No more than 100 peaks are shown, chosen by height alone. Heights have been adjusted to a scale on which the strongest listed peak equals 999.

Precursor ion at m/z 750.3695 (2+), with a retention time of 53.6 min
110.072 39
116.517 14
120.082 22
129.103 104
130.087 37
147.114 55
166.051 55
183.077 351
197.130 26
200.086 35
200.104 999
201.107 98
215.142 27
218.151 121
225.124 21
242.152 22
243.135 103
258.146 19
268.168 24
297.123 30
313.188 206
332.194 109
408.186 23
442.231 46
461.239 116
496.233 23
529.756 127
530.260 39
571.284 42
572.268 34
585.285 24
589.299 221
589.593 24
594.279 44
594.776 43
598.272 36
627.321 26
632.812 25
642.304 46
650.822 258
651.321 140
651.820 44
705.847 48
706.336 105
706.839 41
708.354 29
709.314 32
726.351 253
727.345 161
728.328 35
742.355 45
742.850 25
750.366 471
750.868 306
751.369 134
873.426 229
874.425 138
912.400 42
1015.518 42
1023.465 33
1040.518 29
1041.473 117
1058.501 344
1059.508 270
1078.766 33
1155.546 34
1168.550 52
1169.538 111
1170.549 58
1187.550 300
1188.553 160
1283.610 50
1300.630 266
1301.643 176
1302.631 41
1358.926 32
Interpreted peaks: 110.07 H immonium; 120.08 F immonium; 129.10 y1-H2O; 130.09 y1-NH3; 147.11 y1; 183.08 b2-NH3; 200.10 b2; 201.11 b2 M+1; 215.14 int LE-CO; 218.15 y2; 225.12 int LE-H2O; 242.15 int QL; 243.14 int LE; 313.19 b3; 332.19 y3; 442.23 b4; 461.24 y4; 529.76 y9 2+; 530.26 y9 2+ M+1; 571.28 y5-H2O; 572.27 y5-NH3; 589.30 y5; 594.28 y10 2+; 594.78 y10 2+ M+1; 627.32 b6; 642.30 y11-NH3 2+; 650.82 y11 2+; 651.32 y11 2+ M+1; 651.82 y11 2+ M+2; 705.85 y12-H2O 2+; 706.34 y12-NH3 2+; 706.84 y12-NH3 2+ M+1; 708.35 y6-H2O; 726.35 y6; 750.37 parent 2+; 750.87 parent 2+ M+1; 751.37 parent 2+ M+2; 873.43 y7; 874.43 y7 M+1; 1041.47 y9-NH3; 1058.50 y9; 1059.51 y9 M+1; 1168.55 b10; 1169.54 y10-H2O; 1170.55 y10-H2O M+1; 1187.55 y10; 1188.55 y10 M+1; 1283.61 y11-NH3; 1300.63 y11; 1301.64 y11 M+1
Suggested sequence: AQLEGQFHQENAK, high
Mods: none | Elemental formula: C64H98N20O22 | Mass error: +5.3 ppm | Share of listed intensity explained: 88% | Bond coverage: 10 of 12 | Protein match: KN motif and ankyrin repeat domain-containing protein 4 (KANK4, Q5T7N3) | Protein positions: 392-404 | Measured neutral mass: 1498.724 Da

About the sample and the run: The sample derives from Homo sapiens. Spectra were acquired by HCD fragmentation.